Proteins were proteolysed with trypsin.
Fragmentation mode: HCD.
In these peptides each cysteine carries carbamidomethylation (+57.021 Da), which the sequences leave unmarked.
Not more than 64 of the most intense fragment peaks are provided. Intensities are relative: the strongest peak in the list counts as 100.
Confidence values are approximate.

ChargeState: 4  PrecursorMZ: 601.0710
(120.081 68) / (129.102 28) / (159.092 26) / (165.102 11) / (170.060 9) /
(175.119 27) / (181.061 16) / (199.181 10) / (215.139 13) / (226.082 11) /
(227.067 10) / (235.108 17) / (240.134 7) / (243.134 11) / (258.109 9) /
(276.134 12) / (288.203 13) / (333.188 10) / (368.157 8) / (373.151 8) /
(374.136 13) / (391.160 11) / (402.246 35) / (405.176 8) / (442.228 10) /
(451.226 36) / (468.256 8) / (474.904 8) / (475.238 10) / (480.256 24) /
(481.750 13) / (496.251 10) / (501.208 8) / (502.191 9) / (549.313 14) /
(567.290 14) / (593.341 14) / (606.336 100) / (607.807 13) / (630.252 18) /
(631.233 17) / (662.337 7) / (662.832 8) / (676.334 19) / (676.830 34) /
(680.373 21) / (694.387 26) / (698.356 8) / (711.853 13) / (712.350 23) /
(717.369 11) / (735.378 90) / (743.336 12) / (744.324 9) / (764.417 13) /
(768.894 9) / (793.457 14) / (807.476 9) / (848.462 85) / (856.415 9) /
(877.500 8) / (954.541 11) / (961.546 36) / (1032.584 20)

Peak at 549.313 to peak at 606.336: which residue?
Spacing 57.023 -> glycine (G), residue mass 57.021.

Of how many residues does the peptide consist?
The peptide has 20 residues.

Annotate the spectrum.
y1 +R (175.12), y2 +I (288.20), y3 +N (402.25), y4 +F (549.31), y5 +G (606.34), y6 +E (735.38), y7 +L (848.46), y8 +L (961.55), y9 +A (1032.58), y13++ (764.42), y15++ +LI (877.50), b3 +QDF (391.16), y6-H2O (717.37), b2-H2O (226.08), b2-NH3 (227.07), b3-H2O (373.15), b3-NH3 (374.14), b4-H2O (501.21), b4-NH3 (502.19), b5-H2O (630.25), b5-NH3 (631.23), b6-H2O (743.34), b6-NH3 (744.32), b7-H2O (856.42), b10-H2O++ (607.81), b11-H2O++ (676.33), b11-NH3++ (676.83), b12-H2O++ (711.85), b12-NH3++ (712.35), b13-NH3++ (768.89), internal-EL-CO (215.14), internal-EL (243.13), internal-QE (258.11), internal-FQ (276.13), internal-TEH (368.16), internal-FQE (405.18), internal-KTEH (496.25), immonium F (120.08)

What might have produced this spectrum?
QDFQELIKTEHALLEGFNIR
Match confidence: 0.99

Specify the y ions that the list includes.
y1, y2, y3, y4, y5, y6, y7, y8, y9, y13 and y15.

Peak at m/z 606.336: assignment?
m/z 606.336 is y5: the last 5 residues (GFNIR), charge 1+.

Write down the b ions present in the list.
b3.

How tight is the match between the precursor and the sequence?
Since the calculated m/z is 601.0682, the error works out to +4.6 ppm.